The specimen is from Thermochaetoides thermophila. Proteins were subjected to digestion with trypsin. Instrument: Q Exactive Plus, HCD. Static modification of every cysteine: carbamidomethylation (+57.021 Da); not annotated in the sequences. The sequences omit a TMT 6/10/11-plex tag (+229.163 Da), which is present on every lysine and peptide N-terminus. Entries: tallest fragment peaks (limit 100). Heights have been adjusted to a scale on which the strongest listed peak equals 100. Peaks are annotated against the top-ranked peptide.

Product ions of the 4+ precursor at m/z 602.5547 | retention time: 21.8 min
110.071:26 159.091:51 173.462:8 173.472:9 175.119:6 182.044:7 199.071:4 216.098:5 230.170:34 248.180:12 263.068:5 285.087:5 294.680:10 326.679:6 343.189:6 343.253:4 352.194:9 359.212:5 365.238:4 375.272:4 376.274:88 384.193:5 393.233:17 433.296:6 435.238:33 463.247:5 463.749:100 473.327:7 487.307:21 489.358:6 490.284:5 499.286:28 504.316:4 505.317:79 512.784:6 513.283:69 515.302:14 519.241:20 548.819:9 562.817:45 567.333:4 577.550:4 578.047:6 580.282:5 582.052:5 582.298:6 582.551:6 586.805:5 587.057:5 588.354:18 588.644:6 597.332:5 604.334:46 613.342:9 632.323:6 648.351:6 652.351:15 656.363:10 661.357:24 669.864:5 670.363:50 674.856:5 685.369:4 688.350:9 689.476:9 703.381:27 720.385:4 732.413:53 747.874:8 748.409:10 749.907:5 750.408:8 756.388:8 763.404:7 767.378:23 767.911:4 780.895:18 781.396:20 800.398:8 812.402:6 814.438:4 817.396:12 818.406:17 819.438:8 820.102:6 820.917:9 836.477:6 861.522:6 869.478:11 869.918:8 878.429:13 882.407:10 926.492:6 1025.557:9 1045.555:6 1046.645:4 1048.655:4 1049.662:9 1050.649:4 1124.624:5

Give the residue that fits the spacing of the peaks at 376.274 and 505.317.
The step is 129.043; glutamate (E) has residue mass 129.043 and matches it.

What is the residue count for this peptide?
A total of 16 residues.

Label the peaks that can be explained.
376.274 y1 +K; 505.317 y2 +E; 652.351 y3 +M[Oxidation]; 326.679 y3++; 767.378 y4 +D; 384.193 y4++; 882.407 y5 +D; 393.233 b1 +Y; 490.284 b2 +P; 732.413 b4 +IE; 869.478 b5 +H; 435.238 b5++; 926.492 b6 +G; 463.749 b6++; 1025.557 b7 +V; 513.283 b7++; 1124.624 b8 +V; 562.817 b8++; 613.342 b9++ +T; 670.363 b10++ +N; 763.404 b11++ +W; 820.917 b12++ +D; 878.429 b13++ +D; 487.307 y2-H2O; 588.354 y3-CH4SO; 294.680 y3-CH4SO++; 703.381 y4-CH4SO; 352.194 y4-CH4SO++; 818.406 y5-CH4SO; 604.334 b9-H2O++; 661.357 b10-H2O++; 812.402 b12-NH3++; 869.918 b13-NH3++; 365.238 a1; 216.098 TN internal; 263.068 DM[Oxidation] internal; 110.071 immonium H; 159.091 immonium W; 230.170 cleaved tag

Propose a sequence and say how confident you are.
1) YPIEHGVVTNWDDM[Oxidation]EK [99%]

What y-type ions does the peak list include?
y1, y2, y3, y4 and y5.

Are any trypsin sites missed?
None.

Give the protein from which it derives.
Actin (CTHT_0062070, G0SE15, Chaetomium thermophilum), residues 69 to 84.